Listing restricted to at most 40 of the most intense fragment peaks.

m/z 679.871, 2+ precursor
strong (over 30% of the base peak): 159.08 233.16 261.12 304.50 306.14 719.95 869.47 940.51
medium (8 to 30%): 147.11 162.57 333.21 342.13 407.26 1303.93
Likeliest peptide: TGFIASFLDFLK [0.99]
PTMs: none
Calculated monoisotopic mass: 1357.7282 Da
Species: Homo sapiens
Measured neutral mass: 1357.727 Da
Fragment matches: y1 at 147.11; y3 at 407.26; y7 at 869.47; y8 at 940.51; b2 at 159.08; b3 at 306.14

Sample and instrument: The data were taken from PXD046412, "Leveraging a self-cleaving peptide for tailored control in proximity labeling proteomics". Sample source (organism): Homo sapiens. The sample: material: cells; extract: streptavidin pull-down of biotinylated proteins. The protease here was trypsin. Instrument = Q Exactive HF. Processing: isotope clusters collapsed and converted to charge 1; other peaks left as measured.